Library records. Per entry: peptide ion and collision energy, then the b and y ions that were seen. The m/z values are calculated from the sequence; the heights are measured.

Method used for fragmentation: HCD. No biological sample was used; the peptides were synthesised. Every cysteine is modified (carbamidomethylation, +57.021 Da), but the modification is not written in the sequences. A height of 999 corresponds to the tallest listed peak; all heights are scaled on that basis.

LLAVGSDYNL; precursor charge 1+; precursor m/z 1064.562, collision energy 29
- m/z = 227.175 h = 410 assignment = b2
- m/z = 246.145 h = 210 assignment = y2
- m/z = 298.213 h = 999 assignment = b3
- m/z = 397.281 h = 270 assignment = b4
- m/z = 409.208 h = 130 assignment = y3
- m/z = 454.302 h = 100 assignment = b5
- m/z = 524.235 h = 30 assignment = y4
- m/z = 541.334 h = 80 assignment = b6
- m/z = 656.361 h = 310 assignment = b7
- m/z = 668.289 h = 230 assignment = y6
- m/z = 767.357 h = 360 assignment = y7
- m/z = 819.425 h = 150 assignment = b8
- m/z = 838.394 h = 200 assignment = y8
- m/z = 933.468 h = 110 assignment = b9
- m/z = 951.478 h = 30 assignment = y9

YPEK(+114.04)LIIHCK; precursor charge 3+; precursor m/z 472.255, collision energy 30
- m/z = 147.113 h = 20 assignment = y1
- m/z = 222.605 h = 40 assignment = y3²⁺
- m/z = 261.123 h = 40 assignment = b2
- m/z = 279.147 h = 80 assignment = y4²⁺
- m/z = 307.143 h = 340 assignment = y2
- m/z = 335.689 h = 30 assignment = y5²⁺
- m/z = 373.198 h = 40 assignment = b5²⁺
- m/z = 390.166 h = 20 assignment = b3
- m/z = 429.740 h = 10 assignment = b6²⁺
- m/z = 444.202 h = 440 assignment = y3
- m/z = 513.300 h = 80 assignment = y7²⁺
- m/z = 557.286 h = 400 assignment = y4
- m/z = 577.821 h = 120 assignment = y8²⁺
- m/z = 626.348 h = 999 assignment = y9²⁺
- m/z = 632.304 h = 40 assignment = b4
- m/z = 670.370 h = 170 assignment = y5
- m/z = 745.388 h = 130 assignment = b5
- m/z = 783.455 h = 100 assignment = y6
- m/z = 858.472 h = 70 assignment = b6
- m/z = 1025.592 h = 50 assignment = y7
- m/z = 1154.635 h = 20 assignment = y8

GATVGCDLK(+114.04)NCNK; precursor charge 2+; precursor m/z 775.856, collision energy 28
- m/z = 147.113 h = 40 assignment = y1
- m/z = 230.114 h = 300 assignment = b3
- m/z = 261.156 h = 80 assignment = y2
- m/z = 329.182 h = 70 assignment = b4
- m/z = 386.203 h = 30 assignment = b5
- m/z = 421.186 h = 90 assignment = y3
- m/z = 535.229 h = 270 assignment = y4
- m/z = 583.258 h = 70 assignment = y8²⁺
- m/z = 611.769 h = 260 assignment = y9²⁺
- m/z = 661.303 h = 260 assignment = y10²⁺
- m/z = 702.803 h = 50 assignment = b12²⁺
- m/z = 711.827 h = 260 assignment = y11²⁺
- m/z = 777.367 h = 190 assignment = y5
- m/z = 890.451 h = 140 assignment = y6
- m/z = 1005.478 h = 210 assignment = y7
- m/z = 1016.483 h = 90 assignment = b9
- m/z = 1130.526 h = 50 assignment = b10
- m/z = 1165.509 h = 190 assignment = y8
- m/z = 1222.530 h = 999 assignment = y9
- m/z = 1321.599 h = 80 assignment = y10

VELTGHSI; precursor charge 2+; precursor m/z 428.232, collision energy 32
- m/z = 110.071 h = 300 assignment = imm. H
- m/z = 132.102 h = 33 assignment = y1
- m/z = 219.134 h = 50 assignment = y2
- m/z = 229.118 h = 999 assignment = b2
- m/z = 257.635 h = 50 assignment = y5²⁺
- m/z = 314.177 h = 17 assignment = y6²⁺
- m/z = 342.202 h = 17 assignment = b3
- m/z = 356.193 h = 383 assignment = y3
- m/z = 413.214 h = 333 assignment = y4
- m/z = 514.262 h = 633 assignment = y5
- m/z = 627.346 h = 733 assignment = y6
- m/z = 756.389 h = 333 assignment = y7

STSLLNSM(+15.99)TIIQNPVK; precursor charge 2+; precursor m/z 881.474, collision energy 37
- m/z = 147.113 h = 300 assignment = y1
- m/z = 189.087 h = 220 assignment = b2
- m/z = 246.181 h = 120 assignment = y2
- m/z = 276.119 h = 460 assignment = b3
- m/z = 343.234 h = 999 assignment = y3
- m/z = 389.203 h = 220 assignment = b4
- m/z = 457.277 h = 639 assignment = y4
- m/z = 585.336 h = 500 assignment = y5
- m/z = 698.420 h = 739 assignment = y6
- m/z = 811.504 h = 280 assignment = y7
- m/z = 912.551 h = 320 assignment = y8
- m/z = 1146.619 h = 140 assignment = y10
- m/z = 1260.662 h = 200 assignment = y11

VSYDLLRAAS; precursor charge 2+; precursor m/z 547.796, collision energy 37
- m/z = 106.050 h = 60 assignment = y1
- m/z = 177.087 h = 30 assignment = y2
- m/z = 187.108 h = 340 assignment = b2
- m/z = 404.225 h = 210 assignment = y4
- m/z = 424.237 h = 20 assignment = b7²⁺
- m/z = 465.198 h = 30 assignment = b4
- m/z = 517.309 h = 430 assignment = y5
- m/z = 578.282 h = 10 assignment = b5
- m/z = 630.393 h = 879 assignment = y6
- m/z = 745.420 h = 999 assignment = y7
- m/z = 847.467 h = 60 assignment = b7
- m/z = 908.484 h = 909 assignment = y8
- m/z = 918.504 h = 30 assignment = b8
- m/z = 995.516 h = 969 assignment = y9

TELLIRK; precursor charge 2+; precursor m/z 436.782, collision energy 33
- m/z = 147.113 h = 20 assignment = y1
- m/z = 231.098 h = 589 assignment = b2
- m/z = 265.195 h = 10 assignment = y4²⁺
- m/z = 303.214 h = 80 assignment = y2
- m/z = 321.737 h = 70 assignment = y5²⁺
- m/z = 344.182 h = 90 assignment = b3
- m/z = 386.258 h = 30 assignment = y6²⁺
- m/z = 416.298 h = 290 assignment = y3
- m/z = 529.382 h = 509 assignment = y4
- m/z = 642.466 h = 999 assignment = y5
- m/z = 771.509 h = 150 assignment = y6

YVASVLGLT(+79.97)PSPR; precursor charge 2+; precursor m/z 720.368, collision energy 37
- m/z = 175.119 h = 110 assignment = y1
- m/z = 263.139 h = 549 assignment = b2
- m/z = 272.172 h = 240 assignment = y2
- m/z = 334.176 h = 140 assignment = b3
- m/z = 421.208 h = 60 assignment = b4
- m/z = 456.257 h = 999 assignment = y4
- m/z = 807.376 h = 210 assignment = y7
- m/z = 920.460 h = 170 assignment = y8

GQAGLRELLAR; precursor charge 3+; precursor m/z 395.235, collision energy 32
- m/z = 175.119 h = 180 assignment = y1
- m/z = 186.087 h = 170 assignment = b2
- m/z = 246.156 h = 70 assignment = y2
- m/z = 257.124 h = 10 assignment = b3
- m/z = 359.240 h = 100 assignment = y3
- m/z = 379.238 h = 40 assignment = y6²⁺
- m/z = 435.780 h = 50 assignment = y7²⁺
- m/z = 464.290 h = 400 assignment = y8²⁺
- m/z = 472.324 h = 70 assignment = y4
- m/z = 499.809 h = 999 assignment = y9²⁺
- m/z = 601.367 h = 90 assignment = y5